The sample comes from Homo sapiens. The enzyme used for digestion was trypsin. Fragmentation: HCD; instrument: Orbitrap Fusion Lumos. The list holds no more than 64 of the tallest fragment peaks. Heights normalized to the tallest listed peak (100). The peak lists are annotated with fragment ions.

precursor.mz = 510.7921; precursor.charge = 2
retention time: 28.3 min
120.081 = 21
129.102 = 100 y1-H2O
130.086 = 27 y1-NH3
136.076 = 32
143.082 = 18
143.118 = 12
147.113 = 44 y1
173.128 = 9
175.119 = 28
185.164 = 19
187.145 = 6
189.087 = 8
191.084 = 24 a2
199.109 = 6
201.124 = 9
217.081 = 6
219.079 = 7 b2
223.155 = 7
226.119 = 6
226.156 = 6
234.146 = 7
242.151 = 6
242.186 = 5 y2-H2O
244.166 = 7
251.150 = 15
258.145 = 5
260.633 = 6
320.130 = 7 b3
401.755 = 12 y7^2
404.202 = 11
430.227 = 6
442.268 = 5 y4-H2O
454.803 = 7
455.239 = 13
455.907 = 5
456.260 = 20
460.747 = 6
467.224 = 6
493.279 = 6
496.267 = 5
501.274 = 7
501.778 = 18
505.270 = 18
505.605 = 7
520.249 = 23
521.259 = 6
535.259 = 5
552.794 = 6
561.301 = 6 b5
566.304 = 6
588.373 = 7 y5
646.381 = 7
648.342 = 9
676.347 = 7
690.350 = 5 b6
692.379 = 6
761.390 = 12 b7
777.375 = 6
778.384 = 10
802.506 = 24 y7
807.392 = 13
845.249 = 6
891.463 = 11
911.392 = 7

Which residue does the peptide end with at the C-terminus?
K (lysine).

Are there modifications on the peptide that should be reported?
Negative.

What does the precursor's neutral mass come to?
1019.570 Da, where the mass equals 2 times (m/z − 1.00728).

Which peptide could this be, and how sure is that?
SMTLKEAIK
Confidence: 0.99

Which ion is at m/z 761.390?
The peak at m/z 761.390 belongs to b7, i.e. the first 7 residues (SMTLKEA), charge 1+.

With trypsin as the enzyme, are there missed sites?
1, located after K5.

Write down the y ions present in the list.
y1, y5 and y7.

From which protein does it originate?
Proteasome subunit alpha type-5 (PSMA5, P28066), residues 188 to 196.